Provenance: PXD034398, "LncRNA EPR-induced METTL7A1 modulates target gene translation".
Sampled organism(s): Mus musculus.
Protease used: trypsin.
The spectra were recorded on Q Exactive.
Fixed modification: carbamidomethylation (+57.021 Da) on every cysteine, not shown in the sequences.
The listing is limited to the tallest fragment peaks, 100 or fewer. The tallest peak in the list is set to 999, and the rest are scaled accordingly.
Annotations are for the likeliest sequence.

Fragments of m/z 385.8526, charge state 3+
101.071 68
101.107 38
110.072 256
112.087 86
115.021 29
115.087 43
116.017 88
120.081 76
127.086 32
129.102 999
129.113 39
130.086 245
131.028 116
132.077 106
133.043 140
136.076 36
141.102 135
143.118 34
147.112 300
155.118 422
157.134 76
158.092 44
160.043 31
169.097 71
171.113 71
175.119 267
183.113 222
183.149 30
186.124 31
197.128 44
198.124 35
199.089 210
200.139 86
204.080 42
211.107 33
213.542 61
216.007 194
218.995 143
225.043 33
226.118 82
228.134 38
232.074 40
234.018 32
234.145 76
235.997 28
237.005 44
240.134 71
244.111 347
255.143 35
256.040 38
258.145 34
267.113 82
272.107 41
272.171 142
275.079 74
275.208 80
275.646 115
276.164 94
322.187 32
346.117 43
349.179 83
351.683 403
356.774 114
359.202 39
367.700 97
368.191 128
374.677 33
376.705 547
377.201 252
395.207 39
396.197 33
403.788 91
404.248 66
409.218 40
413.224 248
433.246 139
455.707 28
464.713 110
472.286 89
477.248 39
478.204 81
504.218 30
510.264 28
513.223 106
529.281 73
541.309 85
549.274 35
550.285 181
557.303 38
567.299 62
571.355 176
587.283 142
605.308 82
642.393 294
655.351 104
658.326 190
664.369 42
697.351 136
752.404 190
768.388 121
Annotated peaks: y1 (175.12), y2 (276.16), y3 (413.22), y4 (550.29), y4++ (275.65), y5 (697.35), y5++ (349.18), y6 (768.39), y7++ (464.71), b2 (228.13), y1-NH3 (158.09), y3-NH3 (396.20), y7-H2O++ (455.71), y8-NH3++ (513.22), b2-NH3 (211.11), a2 (200.14), imm. H (110.07), imm. R-NH3 (112.09), imm. F (120.08), imm. R (129.11), imm. C(cam) (133.04)
Likeliest peptide: LNCAFHHTR (secure)
Mods: only the fixed ones
Precursor error: -3.8 ppm
Intensity explained: 20%
Organism: Mus musculus